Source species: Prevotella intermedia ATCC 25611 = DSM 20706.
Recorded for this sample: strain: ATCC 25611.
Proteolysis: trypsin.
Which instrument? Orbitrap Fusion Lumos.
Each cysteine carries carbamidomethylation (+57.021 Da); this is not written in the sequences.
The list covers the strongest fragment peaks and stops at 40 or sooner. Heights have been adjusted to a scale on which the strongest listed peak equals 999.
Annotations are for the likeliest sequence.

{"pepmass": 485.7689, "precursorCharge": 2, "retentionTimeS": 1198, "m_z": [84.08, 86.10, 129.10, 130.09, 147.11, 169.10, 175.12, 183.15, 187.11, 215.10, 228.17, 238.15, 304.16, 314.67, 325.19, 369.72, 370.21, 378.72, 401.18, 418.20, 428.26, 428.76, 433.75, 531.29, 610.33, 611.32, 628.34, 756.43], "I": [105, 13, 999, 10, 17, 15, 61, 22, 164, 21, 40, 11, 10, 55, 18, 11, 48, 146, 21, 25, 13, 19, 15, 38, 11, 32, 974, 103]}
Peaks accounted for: 84.08 [Imm-K-NH3], 86.10 [Imm-L/I], 175.12 [y1+], 187.11 [a2+], 215.10 [b2+], 228.17 [internal-VK], 304.16 [y2+], 314.67 [y5++], 325.19 [b3-H2O+], 369.72 [y6-H2O++], 370.21 [y6-NH3++], 378.72 [y6++], 401.18 [y3-NH3+], 418.20 [y3+], 428.26 [y7++], 531.29 [y4+], 610.33 [y5-H2O+], 611.32 [y5-NH3+], 628.34 [y5+], 756.43 [y6+]
Peptide call: DVKPINER, near certain
PTMs: none
Elemental formula: C41H71N13O14
Monoisotopic mass: 969.5243 Da
Share of listed intensity explained: 63%
Bonds covered: 7 of 7
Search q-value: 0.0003
Neutral mass: 969.523 Da
Residues whose order the peaks leave open: none